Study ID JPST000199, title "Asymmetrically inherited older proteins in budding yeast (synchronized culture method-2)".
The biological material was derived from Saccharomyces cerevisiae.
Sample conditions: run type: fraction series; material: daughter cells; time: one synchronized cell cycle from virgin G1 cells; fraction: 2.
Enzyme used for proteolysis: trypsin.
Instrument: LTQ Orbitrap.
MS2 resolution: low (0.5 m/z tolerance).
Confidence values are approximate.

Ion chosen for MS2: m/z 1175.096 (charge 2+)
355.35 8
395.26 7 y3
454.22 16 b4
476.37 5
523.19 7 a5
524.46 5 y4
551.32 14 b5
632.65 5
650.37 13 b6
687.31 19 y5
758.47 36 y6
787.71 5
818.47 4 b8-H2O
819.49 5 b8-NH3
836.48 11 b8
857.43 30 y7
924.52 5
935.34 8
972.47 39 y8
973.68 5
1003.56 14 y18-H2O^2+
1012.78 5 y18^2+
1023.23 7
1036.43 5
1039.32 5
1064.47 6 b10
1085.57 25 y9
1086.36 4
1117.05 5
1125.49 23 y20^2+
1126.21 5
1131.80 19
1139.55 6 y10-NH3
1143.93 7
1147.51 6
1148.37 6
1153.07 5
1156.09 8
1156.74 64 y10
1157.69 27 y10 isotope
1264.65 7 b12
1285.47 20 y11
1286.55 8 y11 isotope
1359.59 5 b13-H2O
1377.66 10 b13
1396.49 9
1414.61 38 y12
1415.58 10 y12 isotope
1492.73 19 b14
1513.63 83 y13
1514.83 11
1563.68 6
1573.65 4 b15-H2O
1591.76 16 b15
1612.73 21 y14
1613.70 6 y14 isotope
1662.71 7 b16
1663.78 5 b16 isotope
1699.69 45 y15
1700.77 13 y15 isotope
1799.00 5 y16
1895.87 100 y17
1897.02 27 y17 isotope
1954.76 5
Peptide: VPEQPVSVVEEAIDVAYETFK, 99%
Calculated monoisotopic mass: 2348.1788 Da
Share of listed intensity explained: 84%
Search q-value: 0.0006
Observed mass: 2348.177 Da